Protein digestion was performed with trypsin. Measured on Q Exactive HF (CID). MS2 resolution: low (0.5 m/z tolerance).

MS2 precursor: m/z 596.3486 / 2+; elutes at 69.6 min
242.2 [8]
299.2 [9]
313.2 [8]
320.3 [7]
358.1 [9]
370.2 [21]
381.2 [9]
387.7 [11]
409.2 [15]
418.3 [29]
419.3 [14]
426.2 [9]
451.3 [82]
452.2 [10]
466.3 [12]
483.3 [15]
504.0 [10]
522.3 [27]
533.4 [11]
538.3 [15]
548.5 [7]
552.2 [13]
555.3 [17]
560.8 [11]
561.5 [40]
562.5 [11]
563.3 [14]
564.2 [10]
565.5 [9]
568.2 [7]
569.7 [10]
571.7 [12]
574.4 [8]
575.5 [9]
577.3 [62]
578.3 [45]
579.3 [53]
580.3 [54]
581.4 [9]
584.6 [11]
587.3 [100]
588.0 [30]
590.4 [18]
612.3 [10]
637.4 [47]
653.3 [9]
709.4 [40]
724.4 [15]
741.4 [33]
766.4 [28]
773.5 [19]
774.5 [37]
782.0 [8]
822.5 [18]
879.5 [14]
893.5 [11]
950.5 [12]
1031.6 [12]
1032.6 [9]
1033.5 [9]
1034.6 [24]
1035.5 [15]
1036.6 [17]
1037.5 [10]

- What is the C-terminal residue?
  It is lysine (K).

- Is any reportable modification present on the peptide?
  Yes, list a TMTpro tag on K8.

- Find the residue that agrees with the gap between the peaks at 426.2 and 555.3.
  The match is glutamate (E): gap 129.1, residue mass 129.0.

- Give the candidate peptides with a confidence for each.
  QLALEDAK(tmtpro) (99%)

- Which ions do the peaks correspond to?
  587.3 precursor-18^2 | 451.3 y(1) | 637.4 y(3) | 741.4 b(7) | 766.4 y(4) | 522.3 y(2) | 555.3 b(5) | 409.2 b(4)-17 | 538.3 b(5)-17 | 724.4 b(7)-17 | 879.5 y(5) | 950.5 y(6) | 452.2 y(1) 13C | 653.3 b(6)-17 | 426.2 b(4) | 313.2 b(3) | 242.2 b(2)

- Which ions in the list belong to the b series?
  b2, b3, b4, b5 and b7.

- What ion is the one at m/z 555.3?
  The peak at m/z 555.3 is assigned to b(5), which represents the first 5 residues (QLALE), charge 1+.